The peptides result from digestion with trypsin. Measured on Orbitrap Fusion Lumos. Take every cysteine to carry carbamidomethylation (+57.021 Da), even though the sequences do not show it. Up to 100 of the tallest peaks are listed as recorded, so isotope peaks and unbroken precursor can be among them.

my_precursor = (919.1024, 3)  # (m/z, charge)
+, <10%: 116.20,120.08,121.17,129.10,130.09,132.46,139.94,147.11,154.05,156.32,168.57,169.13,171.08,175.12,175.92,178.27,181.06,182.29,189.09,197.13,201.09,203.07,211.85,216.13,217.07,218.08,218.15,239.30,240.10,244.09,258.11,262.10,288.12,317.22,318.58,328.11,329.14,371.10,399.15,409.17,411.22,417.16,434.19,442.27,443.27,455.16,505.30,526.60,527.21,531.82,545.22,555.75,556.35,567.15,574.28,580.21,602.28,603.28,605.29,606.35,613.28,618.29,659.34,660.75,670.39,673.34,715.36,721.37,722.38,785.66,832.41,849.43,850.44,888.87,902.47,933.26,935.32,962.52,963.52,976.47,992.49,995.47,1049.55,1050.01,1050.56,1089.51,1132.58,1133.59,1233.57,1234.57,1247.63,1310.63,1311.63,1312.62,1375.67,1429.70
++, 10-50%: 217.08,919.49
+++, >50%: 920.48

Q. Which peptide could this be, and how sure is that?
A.
* SEAEQIDTSKNLENM(ox)SIQDTSTVAK - secure

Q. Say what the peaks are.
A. 147.11 = y1 | 218.15 = y2 | 317.22 = y3 | 505.30 = y5 | 606.35 = y6 | 721.37 = y7 | 849.43 = y8 | 962.52 = y9 | 1049.55 = y10 | 1310.63 = y12 | 217.08 = b2 | 288.12 = b3 | 417.16 = b4 | 545.22 = b5 | 1089.51 = b10 | 602.28 = b11^2+ | 129.10 = y1-H2O | 130.09 = y1-NH3 | 832.41 = y8-NH3 | 1132.58 = y11-CH4SO | 1375.67 = y13-CH4SO | 399.15 = b4-H2O | 527.21 = b5-H2O | 189.09 = a2 | 201.09 = EA internal | 216.13 = SK internal | 240.10 = EQ-H2O internal | 244.09 = EN internal | 258.11 = EQ internal | 329.14 = AEQ internal | 218.08 = b2 iso1 | 722.38 = y7 iso1 | 850.44 = y8 iso1 | 963.52 = y9 iso1 | 1050.56 = y10 iso1 | 1133.59 = y11-CH4SO iso1 | 1311.63 = y12 iso1 | 1312.62 = y12 iso2

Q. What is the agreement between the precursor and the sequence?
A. We calculate m/z 919.1028, so the error is -0.4 ppm.

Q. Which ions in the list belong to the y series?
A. y1, y2, y3, y5, y6, y7, y8, y9, y10 and y12.

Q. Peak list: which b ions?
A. b2, b3, b4, b5, b10 and b11.

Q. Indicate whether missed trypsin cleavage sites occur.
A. Missed sites: 1, after K10.